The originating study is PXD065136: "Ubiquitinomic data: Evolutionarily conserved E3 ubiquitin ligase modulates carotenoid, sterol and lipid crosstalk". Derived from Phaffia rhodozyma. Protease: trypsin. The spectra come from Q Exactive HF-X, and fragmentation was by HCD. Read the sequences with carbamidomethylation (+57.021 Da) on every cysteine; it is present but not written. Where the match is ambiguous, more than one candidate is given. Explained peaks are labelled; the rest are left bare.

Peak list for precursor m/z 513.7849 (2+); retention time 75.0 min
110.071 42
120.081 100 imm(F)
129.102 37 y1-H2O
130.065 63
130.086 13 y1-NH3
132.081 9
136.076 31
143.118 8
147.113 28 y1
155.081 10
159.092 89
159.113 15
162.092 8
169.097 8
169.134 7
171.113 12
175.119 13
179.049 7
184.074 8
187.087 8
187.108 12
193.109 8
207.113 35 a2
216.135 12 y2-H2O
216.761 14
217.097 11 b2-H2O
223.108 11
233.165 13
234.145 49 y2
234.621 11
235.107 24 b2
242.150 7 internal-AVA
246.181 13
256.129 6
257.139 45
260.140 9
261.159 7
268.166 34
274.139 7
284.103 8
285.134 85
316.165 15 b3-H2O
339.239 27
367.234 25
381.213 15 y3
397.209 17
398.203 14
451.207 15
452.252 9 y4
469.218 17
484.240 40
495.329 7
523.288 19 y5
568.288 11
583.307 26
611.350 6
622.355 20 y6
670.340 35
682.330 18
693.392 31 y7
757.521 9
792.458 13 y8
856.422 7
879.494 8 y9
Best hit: FSVAVAAFSK (99%)
Calculated monoisotopic mass: 1025.5546 Da | Mass error: +0.6 ppm | Bond coverage: 9 of 9 | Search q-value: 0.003 | Protein's organism: Phaffia rhodozyma | Neutral mass: 1025.555 Da | Cleavage: one end was not made by the enzyme